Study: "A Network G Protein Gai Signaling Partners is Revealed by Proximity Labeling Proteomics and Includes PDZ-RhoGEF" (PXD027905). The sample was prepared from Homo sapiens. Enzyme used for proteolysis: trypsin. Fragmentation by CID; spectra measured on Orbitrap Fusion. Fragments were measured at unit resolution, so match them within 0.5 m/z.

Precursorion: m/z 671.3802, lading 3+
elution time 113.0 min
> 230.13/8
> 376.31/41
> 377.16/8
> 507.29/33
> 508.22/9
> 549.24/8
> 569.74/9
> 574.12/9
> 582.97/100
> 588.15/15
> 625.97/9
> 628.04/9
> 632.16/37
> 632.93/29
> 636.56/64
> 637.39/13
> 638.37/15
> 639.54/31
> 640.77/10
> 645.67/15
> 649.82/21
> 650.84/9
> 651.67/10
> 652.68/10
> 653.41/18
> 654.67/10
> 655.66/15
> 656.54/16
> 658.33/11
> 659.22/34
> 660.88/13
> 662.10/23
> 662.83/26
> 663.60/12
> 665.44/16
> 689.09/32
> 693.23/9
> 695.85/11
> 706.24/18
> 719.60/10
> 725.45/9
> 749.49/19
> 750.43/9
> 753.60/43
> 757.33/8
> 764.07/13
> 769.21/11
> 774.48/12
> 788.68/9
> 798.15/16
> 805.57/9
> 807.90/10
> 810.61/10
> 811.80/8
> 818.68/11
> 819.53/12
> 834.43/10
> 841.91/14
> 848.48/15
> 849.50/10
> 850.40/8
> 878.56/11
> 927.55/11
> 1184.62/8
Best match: [+229.1629]-RLGFATSSDVIEMK[+229.1629]
Conf.: 99%
Also possible: none found
Formula: C83[13C]8H152N20[15N]2O26S
Calculated mass: 2011.1178 Da
Precursor error: +0.5 ppm
Bonds covered: 9 of 13
Protein: Exosome RNA helicase MTR4 (MTREX, P42285)
Residues: 860-873
Residues whose order the peaks leave open: R1-L2, G3-F4, S7-D9
Explained peaks: [(582.97, "b(9)++"), (636.56, "y(3)"), (753.60, "b(12)++"), (376.31, "y(1)"), (632.16, "b(10)++"), (507.29, "y(2)"), (689.09, "b(11)++"), (749.49, "y(4)"), (665.44, "prec-H2O+++"), (655.66, "y(10)++"), (848.48, "y(5)"), (637.39, "y(3) isotope"), (774.48, "b(5)"), (849.50, "y(5) isotope"), (750.43, "y(4) isotope"), (508.22, "y(2) isotope"), (569.74, "y(8)++"), (377.16, "y(1) isotope"), (757.33, "y(12)++")]